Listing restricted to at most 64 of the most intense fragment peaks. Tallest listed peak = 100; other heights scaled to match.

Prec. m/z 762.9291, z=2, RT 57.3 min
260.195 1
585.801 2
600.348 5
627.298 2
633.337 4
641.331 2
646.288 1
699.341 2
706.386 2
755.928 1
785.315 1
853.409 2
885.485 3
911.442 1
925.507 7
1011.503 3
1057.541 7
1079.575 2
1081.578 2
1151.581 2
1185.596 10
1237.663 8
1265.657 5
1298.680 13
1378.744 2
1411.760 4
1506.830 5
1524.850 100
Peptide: LLLQGDREPGWLK
Reliability: very strong, 99%
Formula: C70H113N19O19; Calculated mass: 1523.8460 Da; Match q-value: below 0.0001; Measured neutral mass: 1523.844 Da; Residues whose order the peaks leave open: G5-D6, R7-E8, P9-G10
Annotated peaks: y2 at 260.195; y5 at 600.348; b11^2 at 633.337; y11-NH3^2 at 641.331; y12^2 at 706.386; y7 at 885.485; b8 at 925.507; y9 at 1057.541; b10 at 1079.575; y10 at 1185.596; a11 at 1237.663; b11 at 1265.657; y11 at 1298.680; b12 at 1378.744; y12 at 1411.760; p at 1524.850

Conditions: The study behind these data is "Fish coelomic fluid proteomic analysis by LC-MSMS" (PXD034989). The sample was digested using trypsin. What were the spectra measured on? timsTOF Pro.